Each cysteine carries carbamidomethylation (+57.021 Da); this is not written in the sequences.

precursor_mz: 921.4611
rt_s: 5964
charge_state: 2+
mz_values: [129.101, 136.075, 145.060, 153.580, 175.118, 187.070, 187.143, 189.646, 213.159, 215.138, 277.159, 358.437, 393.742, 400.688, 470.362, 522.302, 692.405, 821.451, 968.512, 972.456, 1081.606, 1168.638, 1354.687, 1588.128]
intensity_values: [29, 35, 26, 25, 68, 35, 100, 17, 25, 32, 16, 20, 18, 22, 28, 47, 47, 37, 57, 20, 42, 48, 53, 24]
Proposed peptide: TLSGEGESLFEGIYALR
Assignment confidence: 99%
Close rivals: none
Mods: none
Mass error: -7.1 ppm
Share of listed intensity explained: 72%
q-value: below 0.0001
Matched peaks: 136.075 -> Imm-Y; 145.060 -> int(SG); 175.118 -> y1+; 187.070 -> int(GE); 187.143 -> a2+; 215.138 -> b2+; 522.302 -> y4+; 692.405 -> y6+; 821.451 -> y7+; 968.512 -> y8+; 1081.606 -> y9+; 1168.638 -> y10+; 1354.687 -> y12+

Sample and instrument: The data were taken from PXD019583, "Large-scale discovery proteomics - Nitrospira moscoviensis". The sample was obtained from Nitrospira moscoviensis. Sample details: run type: fraction series; strain: M-1; genome: NZ_CP011801.1; material: cells; medium: NOB mineral salts medium with nitrite; setting: membrane bioreactor, steady state; extract: soluble protein fraction, high pH reversed-phase fractionated; fraction: high pH fraction 8. The protease here was trypsin. Note that the instrument was Q Exactive.